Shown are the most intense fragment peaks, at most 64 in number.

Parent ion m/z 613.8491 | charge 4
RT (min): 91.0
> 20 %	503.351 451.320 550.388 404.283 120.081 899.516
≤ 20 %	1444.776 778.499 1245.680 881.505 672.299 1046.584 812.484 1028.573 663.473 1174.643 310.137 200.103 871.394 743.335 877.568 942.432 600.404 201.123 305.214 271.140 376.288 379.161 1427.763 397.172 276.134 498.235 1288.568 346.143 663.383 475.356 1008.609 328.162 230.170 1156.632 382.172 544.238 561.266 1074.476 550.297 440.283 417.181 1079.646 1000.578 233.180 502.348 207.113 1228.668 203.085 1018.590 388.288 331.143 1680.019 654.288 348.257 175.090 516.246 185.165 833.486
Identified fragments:
* 120.08 = immonium F
* 175.09 = internal AM-CO
* 200.10 = internal QA
* 203.09 = internal AM
* 271.14 = internal AQA
* 276.13 = internal FQ
* 305.21 = intact tag
* 310.14 = internal PPD
* 328.16 = internal QAQ
* 331.14 = internal QAM
* 346.14 = internal MVD
* 376.29 = a1
* 397.17 = internal PPDS
* 404.28 = b1
* 417.18 = internal AMVD
* 451.32 = y1
* 475.36 = a2
* 503.35 = b2
* 544.24 = internal PPDSF
* 550.39 = y2
* 600.40 = b3
* 663.47 = y3
* 672.30 = internal PPDSFQ
* 778.50 = y4
* 812.48 = b5
* 877.57 = y5
* 881.51 = b6-H2O
* 899.52 = b6
* 1008.61 = y6
* 1018.59 = a7
* 1028.57 = b7-H2O
* 1046.58 = b7
* 1079.65 = y7
* 1156.63 = b8-H2O
* 1174.64 = b8
* 1245.68 = b9
* 1444.78 = b11
Proposed sequence: [TMTpro]-VVPPDSFQAQAMVDIVK[TMTpro] (prob. 0.99)
Mods: a TMTpro tag on the N-terminus and a TMTpro tag on K17
Monoisotopic mass: 2451.3693 Da
Precursor error: -0.8 ppm
Matched intensity: 86%
Cleavages seen: 15 of 16
From protein: Metabotropic glutamate receptor 7 (Grm7, P35400)
Protein positions: 198-214
Taxon: Rattus norvegicus
Observed mass: 2451.367 Da
Order not fixed by the main ion series: P4-D5

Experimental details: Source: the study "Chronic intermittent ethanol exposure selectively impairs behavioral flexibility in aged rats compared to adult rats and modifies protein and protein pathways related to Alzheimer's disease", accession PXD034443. Sample from Rattus norvegicus. Conditions of this sample: material: hippocampus; time: aged (70 weeks old at start); tmt mix: ethanol gavage and water gavage rats; fraction: 6. Digestion: trypsin. Instrument: Q Exactive HF.